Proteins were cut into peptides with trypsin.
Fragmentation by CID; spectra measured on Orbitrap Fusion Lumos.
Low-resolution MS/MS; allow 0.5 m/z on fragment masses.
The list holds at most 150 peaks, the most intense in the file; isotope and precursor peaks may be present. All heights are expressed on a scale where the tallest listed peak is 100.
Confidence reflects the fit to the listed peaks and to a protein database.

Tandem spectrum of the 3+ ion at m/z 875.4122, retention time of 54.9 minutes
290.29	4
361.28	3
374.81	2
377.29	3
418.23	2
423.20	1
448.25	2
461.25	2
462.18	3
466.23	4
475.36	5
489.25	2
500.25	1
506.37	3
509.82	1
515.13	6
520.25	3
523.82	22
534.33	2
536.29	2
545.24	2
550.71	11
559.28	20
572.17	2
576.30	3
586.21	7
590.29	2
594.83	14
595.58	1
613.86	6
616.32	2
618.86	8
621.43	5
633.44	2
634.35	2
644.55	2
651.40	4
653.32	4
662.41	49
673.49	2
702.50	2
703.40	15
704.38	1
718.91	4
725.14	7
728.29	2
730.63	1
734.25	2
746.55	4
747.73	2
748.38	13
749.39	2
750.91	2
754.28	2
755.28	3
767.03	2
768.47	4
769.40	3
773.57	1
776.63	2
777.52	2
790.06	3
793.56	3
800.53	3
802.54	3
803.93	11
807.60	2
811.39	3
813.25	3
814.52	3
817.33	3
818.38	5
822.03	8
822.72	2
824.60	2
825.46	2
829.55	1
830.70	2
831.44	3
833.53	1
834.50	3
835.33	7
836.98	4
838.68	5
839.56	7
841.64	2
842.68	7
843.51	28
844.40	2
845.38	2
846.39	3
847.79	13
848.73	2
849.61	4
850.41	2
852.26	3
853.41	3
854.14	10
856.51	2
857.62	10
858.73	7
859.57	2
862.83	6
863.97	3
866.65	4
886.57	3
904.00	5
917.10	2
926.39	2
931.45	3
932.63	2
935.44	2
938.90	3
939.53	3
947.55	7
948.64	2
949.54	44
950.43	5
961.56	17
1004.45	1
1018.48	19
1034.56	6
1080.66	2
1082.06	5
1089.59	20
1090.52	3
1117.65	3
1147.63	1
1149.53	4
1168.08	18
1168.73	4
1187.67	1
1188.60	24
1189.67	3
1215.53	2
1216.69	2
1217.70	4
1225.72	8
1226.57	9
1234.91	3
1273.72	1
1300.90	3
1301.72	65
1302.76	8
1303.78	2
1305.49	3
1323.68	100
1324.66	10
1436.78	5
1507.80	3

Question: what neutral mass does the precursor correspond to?
Neutral mass: 2623.215 Da; formula: (m/z − 1.00728) × 3.

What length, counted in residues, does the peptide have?
Residues: 23.

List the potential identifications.
[TMT6plex]-MSQGDSNPAAIPHAAEDIQGDDR
Probability correct: 0.99

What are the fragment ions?
y12 at 1323.68 | b11 at 1301.72 | y12^2 at 662.41 | b7 at 949.54 | b10 at 1188.60 | b8^2 at 523.82 | y9 at 1018.48 | b21^2 at 1168.08 | b17^2 at 961.56 | y6 at 703.40 | b10^2 at 594.83 | b5 at 748.38 | b14^2 at 803.93 | y12 M+1 at 1324.66 | y11 at 1226.57 | b22^2 at 1225.72 | b11 M+1 at 1302.76 | y8 at 947.55 | b15^2 at 839.56 | y11^2 at 613.86 | y13 at 1436.78 | b19^2 at 1082.06 | b16^2 at 904.00 | b7 M+1 at 950.43 | b13^2 at 768.47 | b11^2 at 651.40 | y2 at 290.29 | y13^2 at 718.91 | b10 M+1 at 1189.67 | b7-H2O at 931.45 | b9 at 1117.65 | y14 at 1507.80 | y4 at 462.18 | b1 at 361.28 | b3 at 576.30 | y15^2 at 790.06 | y8 M+1 at 948.64 | b7-H2O M+1 at 932.63 | b5 M+1 at 749.39 | y6 M+1 at 704.38